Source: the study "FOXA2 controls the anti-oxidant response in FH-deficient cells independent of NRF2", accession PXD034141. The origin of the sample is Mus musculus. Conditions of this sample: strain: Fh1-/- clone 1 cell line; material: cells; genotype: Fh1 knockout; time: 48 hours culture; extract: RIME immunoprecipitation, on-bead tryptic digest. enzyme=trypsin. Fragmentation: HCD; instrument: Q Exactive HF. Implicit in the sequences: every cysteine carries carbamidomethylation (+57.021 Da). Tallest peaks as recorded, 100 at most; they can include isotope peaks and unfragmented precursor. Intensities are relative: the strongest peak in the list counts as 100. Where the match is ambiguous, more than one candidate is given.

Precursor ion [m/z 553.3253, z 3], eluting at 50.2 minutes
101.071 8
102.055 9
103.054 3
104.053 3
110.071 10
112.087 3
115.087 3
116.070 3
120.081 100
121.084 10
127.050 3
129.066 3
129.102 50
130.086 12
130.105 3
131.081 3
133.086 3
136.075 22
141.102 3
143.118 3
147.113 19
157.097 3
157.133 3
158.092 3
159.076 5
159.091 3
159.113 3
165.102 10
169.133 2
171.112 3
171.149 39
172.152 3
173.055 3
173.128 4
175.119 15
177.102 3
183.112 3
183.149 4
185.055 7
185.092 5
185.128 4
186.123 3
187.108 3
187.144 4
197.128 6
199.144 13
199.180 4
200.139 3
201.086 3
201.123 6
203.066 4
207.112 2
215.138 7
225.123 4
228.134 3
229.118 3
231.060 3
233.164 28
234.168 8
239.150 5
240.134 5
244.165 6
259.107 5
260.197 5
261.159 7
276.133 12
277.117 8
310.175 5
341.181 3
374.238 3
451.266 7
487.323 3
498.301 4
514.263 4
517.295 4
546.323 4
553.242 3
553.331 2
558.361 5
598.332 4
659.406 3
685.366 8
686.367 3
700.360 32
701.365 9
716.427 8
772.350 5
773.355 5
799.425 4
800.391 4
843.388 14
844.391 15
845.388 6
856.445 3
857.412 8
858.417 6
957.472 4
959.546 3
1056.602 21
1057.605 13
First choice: VVFQKPSGVSAALNLK
Estimated confidence: high, 99%
Runners-up: none
Calculated mass: 1656.9563 Da | Mass error: -1.3 ppm | Backbone bonds with an ion: 9 of 15 | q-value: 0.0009 | From protein: Ribosomal RNA-processing protein 7 homolog A (Rrp7a, Q9D1C9) | Taxon: Mus musculus | Precursor neutral mass: 1656.954 Da | Termini: one end was not made by the enzyme | Order not fixed by the main ion series: F3-K5, S7-V9, S10-A11
Ion assignments: imm Q at 101.07, imm F at 120.08, imm F M+1 at 121.08, y1-H2O at 129.10, y1-NH3 at 130.09, y1-H2O M+1 at 130.11, y1 at 147.11, a2 at 171.15, a2 M+1 at 172.15, b2 at 199.14, y4++ at 244.17, y2 at 260.20, int. PSGV at 341.18, y3 at 374.24, y4 at 487.32, y5 at 558.36, y7 at 716.43, y10 at 959.55, y11 at 1056.60, y11 M+1 at 1057.61